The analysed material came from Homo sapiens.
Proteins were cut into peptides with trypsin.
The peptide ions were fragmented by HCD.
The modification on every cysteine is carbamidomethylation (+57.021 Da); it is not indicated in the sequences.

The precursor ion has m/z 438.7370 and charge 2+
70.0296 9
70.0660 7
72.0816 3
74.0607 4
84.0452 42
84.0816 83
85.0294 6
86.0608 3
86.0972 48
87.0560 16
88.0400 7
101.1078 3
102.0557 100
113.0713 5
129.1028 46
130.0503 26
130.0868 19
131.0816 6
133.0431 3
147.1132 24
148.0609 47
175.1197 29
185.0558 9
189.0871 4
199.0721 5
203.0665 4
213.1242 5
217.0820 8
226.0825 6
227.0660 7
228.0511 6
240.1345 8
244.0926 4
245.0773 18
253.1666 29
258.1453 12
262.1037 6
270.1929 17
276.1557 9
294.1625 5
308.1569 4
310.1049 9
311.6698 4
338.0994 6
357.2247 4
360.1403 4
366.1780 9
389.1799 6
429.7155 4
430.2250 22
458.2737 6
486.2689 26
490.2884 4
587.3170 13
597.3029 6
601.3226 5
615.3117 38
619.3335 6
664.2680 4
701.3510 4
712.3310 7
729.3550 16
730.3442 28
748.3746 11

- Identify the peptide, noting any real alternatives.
  EKETLEK 85%

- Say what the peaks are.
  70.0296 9 n/a
70.0660 7 n/a
72.0816 3 n/a
74.0607 4 imm. T
84.0452 42 imm. E-H2O
84.0816 83 imm. K-NH3
85.0294 6 n/a
86.0608 3 n/a
86.0972 48 imm. L/I
87.0560 16 n/a
88.0400 7 n/a
101.1078 3 imm. K
102.0557 100 a1
113.0713 5 n/a
129.1028 46 y1-H2O
130.0503 26 n/a
130.0868 19 y1-NH3
131.0816 6 n/a
133.0431 3 n/a
147.1132 24 y1
148.0609 47 n/a
175.1197 29 n/a
185.0558 9 n/a
189.0871 4 n/a
199.0721 5 n/a
203.0665 4 n/a
213.1242 5 n/a
217.0820 8 n/a
226.0825 6 n/a
227.0660 7 n/a
228.0511 6 n/a
240.1345 8 b2-H2O
244.0926 4 n/a
245.0773 18 n/a
253.1666 29 n/a
258.1453 12 b2
262.1037 6 n/a
270.1929 17 n/a
276.1557 9 y2
294.1625 5 n/a
308.1569 4 n/a
310.1049 9 n/a
311.6698 4 n/a
338.0994 6 n/a
357.2247 4 n/a
360.1403 4 n/a
366.1780 9 n/a
389.1799 6 n/a
429.7155 4 n/a
430.2250 22 precursor-NH3^2+
458.2737 6 n/a
486.2689 26 n/a
490.2884 4 y4
587.3170 13 n/a
597.3029 6 n/a
601.3226 5 b5
615.3117 38 n/a
619.3335 6 y5
664.2680 4 n/a
701.3510 4 n/a
712.3310 7 n/a
729.3550 16 n/a
730.3442 28 n/a
748.3746 11 n/a

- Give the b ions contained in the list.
  b2 and b5.

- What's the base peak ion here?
  m/z: 102.0557 | Ion: a1 | Description: the first residue (E), charge 1+, minus CO

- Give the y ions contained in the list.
  y1, y2, y4 and y5.